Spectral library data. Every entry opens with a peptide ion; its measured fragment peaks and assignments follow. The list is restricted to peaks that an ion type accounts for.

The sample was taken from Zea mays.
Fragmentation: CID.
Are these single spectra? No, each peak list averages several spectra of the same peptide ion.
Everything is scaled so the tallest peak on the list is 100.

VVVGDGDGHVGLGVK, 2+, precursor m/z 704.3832
```
#1 605.306/100 y13++
#2 1209.613/73 y13
#3 1110.549/51 y12
#4 555.775/31 y12++
#5 938.498/27 y10
#6 766.449/26 y8
#7 1053.508/16 y11
#8 836.379/13 b9
#9 654.841/12 y14++
#10 1162.579/11 b13
#11 709.425/9 y7
#12 303.200/9 y3
#13 546.761/9 y12-H2O++
#14 1191.594/8 y13-H2O
#15 547.272/8 y12-NH3++
#16 469.743/8 y10++
#17 935.443/8 b10
#18 695.870/6 p-NH3++
#19 645.838/5 y14-H2O++
#20 992.479/5 b11
```
ID confidence: confident, 99%

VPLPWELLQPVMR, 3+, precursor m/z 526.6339
```
#1 502.276/100 y4
#2 835.457/50 b7
#3 613.297/25 y5-NH3
#4 630.328/25 y5
#5 722.374/24 b6
#6 743.411/20 y6
#7 413.172/17 int. PWE
#8 736.386/16 int. PLPWEL
#9 405.220/14 y3
#10 807.453/5 a7
#11 948.542/4 b8
#12 307.157/4 y5-NH3++
#13 704.363/4 b6-H2O
#14 726.385/4 y6-NH3
#15 1077.620/3 b9 isotope
#16 1076.600/3 b9
```
ID confidence: confident, 99%

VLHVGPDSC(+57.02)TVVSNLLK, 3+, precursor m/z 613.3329
```
#1 673.414/100 y6
#2 772.482/57 y7
#3 574.348/48 y5
#4 873.529/41 y8
#5 805.409/20 b8
#6 718.376/17 b7
#7 1066.486/14 b10
#8 965.440/13 b9
#9 787.399/12 b8-H2O
#10 1048.474/11 b10-H2O
#11 506.300/10 b5
#12 350.213/10 b3
#13 449.279/9 b4
#14 524.739/8 b10-H2O++
#15 487.317/7 y4
#16 533.745/7 b10++
```
ID confidence: confident, 99%

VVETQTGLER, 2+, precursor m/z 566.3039
```
#1 933.449/100 y8
#2 804.409/63 y7
#3 575.305/34 y5
#4 703.363/31 y6
#5 474.259/18 y4
#6 915.440/16 y8-H2O
#7 1032.517/14 y9
#8 557.289/8 b5
#9 686.336/6 y6-NH3
#10 328.181/5 b3
#11 507.755/5 y9-H2O++
#12 458.219/4 y8-H2O++
#13 199.139/4 b2
#14 516.762/4 y9++
#15 786.396/3 y7-H2O
#16 787.389/3 y7-NH3
#17 429.226/3 b4
#18 558.284/3 y5-NH3
#19 304.155/3 y2
#20 411.216/3 b4-H2O
#21 685.352/2 y6-H2O
#22 417.239/2 y3
```
ID confidence: confident, 99%

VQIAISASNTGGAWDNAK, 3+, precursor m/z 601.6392
```
#1 228.135/100 b2
#2 818.377/45 y8
#3 341.215/33 b3
#4 704.329/33 y6
#5 919.414/33 y9
#6 211.107/22 b2-NH3
#7 313.191/22 int. QIA
#8 315.159/22 y3-NH3
#9 332.194/22 y3
#10 412.259/22 b4
#11 447.218/22 y4
#12 508.233/22 y10-H2O++
#13 525.342/22 b5
#14 633.299/22 y5
#15 665.378/22 b7-H2O
#16 752.435/22 b8-H2O
#17 761.362/22 y7
#18 1015.462/22 y10-H2O
#19 1016.438/22 y10-NH3
#20 1016.469/22 y10-H2O isotope
#21 1033.452/22 y10
#22 1102.494/22 y11-H2O
#23 1103.502/22 y11-NH3
#24 1103.516/22 y11-H2O isotope
```
ID confidence: confident, 99%

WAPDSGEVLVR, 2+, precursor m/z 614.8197
```
#1 486.252/100 y9++
#2 971.502/87 y9
#3 759.421/44 y7
#4 874.450/44 y8
#5 672.391/20 y6
#6 1042.544/20 y10
#7 486.332/8 y4
#8 477.750/7 y9-NH3++
#9 606.305/5 p-NH3++
#10 486.179/5 int. PDSGE
#11 258.116/4 b2
#12 387.266/4 y3
#13 477.244/4 y9-H2O++
#14 856.450/3 y8-H2O
#15 954.476/3 y9-NH3
```
ID confidence: confident, 99%